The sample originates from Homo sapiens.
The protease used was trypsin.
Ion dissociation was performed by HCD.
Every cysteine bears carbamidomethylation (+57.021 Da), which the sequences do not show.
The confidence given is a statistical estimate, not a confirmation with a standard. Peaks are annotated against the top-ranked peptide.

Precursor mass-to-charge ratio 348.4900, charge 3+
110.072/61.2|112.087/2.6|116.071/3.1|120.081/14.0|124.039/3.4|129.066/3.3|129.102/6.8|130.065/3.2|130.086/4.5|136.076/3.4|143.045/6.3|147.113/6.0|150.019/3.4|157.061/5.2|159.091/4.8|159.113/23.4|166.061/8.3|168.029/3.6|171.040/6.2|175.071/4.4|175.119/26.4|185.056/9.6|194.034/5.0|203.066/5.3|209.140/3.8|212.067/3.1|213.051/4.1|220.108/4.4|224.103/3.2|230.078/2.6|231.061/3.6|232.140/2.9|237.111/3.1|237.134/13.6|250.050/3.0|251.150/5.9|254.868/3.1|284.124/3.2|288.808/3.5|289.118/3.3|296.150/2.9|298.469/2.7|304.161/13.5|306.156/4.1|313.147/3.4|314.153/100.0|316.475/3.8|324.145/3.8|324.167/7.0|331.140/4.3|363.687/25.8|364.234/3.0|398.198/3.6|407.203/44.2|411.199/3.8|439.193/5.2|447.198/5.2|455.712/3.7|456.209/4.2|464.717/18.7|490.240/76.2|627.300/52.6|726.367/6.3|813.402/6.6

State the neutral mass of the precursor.
1042.448 Da, calculated as (m/z − 1.00728) × 3.

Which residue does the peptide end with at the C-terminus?
Arginine, R.

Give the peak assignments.
- 110.072: Imm-H
- 112.087: Imm-R-NH3
- 159.091: Imm-W
- 175.119: y1
- 203.066: a2
- 209.140: int. VH-CO
- 213.051: b2-H2O
- 231.061: b2
- 237.111: y3-NH3++
- 237.134: int. VH
- 296.150: int. HW-CO
- 304.161: y2
- 306.156: int. SVH-H2O
- 314.153: y4++
- 324.145: int. HW
- 324.167: int. SVH
- 363.687: y5++
- 398.198: y6-H2O++
- 407.203: y6++
- 439.193: int. N[Deamidated]SVH
- 455.712: y7-H2O++
- 464.717: y7++
- 490.240: y3
- 627.300: y4
- 726.367: y5
- 813.402: y6

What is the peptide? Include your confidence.
1. DN[Deamidated]SVHWER, firm

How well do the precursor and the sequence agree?
Theoretical m/z = 348.4896, thus error = +1.3 ppm.

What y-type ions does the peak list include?
y1, y2, y3, y4, y5, y6 and y7.

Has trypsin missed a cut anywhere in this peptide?
None.